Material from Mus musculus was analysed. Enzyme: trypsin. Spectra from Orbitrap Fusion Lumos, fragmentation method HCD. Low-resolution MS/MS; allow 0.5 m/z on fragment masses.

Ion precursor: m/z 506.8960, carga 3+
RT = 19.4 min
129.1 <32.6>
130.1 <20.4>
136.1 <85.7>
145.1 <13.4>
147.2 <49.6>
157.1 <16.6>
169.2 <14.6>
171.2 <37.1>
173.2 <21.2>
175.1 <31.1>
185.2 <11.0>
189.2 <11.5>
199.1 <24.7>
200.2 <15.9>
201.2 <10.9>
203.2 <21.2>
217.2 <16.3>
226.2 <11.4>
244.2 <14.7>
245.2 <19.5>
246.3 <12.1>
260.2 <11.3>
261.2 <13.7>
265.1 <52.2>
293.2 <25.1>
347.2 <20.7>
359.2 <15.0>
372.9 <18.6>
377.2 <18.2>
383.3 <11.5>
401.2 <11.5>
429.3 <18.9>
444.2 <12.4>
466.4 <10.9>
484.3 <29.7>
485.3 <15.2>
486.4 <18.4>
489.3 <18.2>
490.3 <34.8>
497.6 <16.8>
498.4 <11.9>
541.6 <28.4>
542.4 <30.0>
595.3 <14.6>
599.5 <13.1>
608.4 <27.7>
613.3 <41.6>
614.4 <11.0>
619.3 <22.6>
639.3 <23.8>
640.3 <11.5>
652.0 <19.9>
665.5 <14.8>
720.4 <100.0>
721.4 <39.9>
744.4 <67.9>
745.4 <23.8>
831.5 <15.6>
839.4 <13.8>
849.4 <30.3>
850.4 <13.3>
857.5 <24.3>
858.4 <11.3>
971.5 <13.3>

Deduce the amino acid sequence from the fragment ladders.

Neutral precursor mass: 1517.666 Da, from m/z 506.8960 at charge 3+.

y series, read from the C-terminus, beginning at water plus a proton (19.018):
y1 147.2: +128.2 = K/Q
y2 260.2: +113.0 = L/I
y3 347.2: +87.0 = S
y4 484.3: +137.1 = H
y5 613.3: +129.0 = E
y6 744.4: +131.1 = M
y7 857.5: +113.1 = L/I
y8 971.5: +114.0 = N
Going from the last y ion to the whole peptide (MH+): 547.2 = an open gap

The steps fix [547.2]NLMEHSL(K/Q), where a mass stands for residues that they leave open. I and L are not distinguished.

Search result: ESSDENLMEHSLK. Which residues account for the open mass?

- ESSDE: calculated 547.176, observed 547.2
The peptide's calculated mass is 1517.667 Da.

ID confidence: 99%
Ion assignments:
mz,ion
129.1,y1-H2O
147.2,y1
189.2,a2
199.1,b2-H2O
217.2,b2
260.2,y2
347.2,y3
372.9,y6 2+
401.2,b4-H2O
429.3,y7 2+
484.3,y4
486.4,y8 2+
595.3,y5-H2O
608.4,y10 2+
613.3,y5
614.4,y5 iso1
652.0,y11 2+
744.4,y6
745.4,y6 iso1
857.5,y7
858.4,y7 iso1
971.5,y8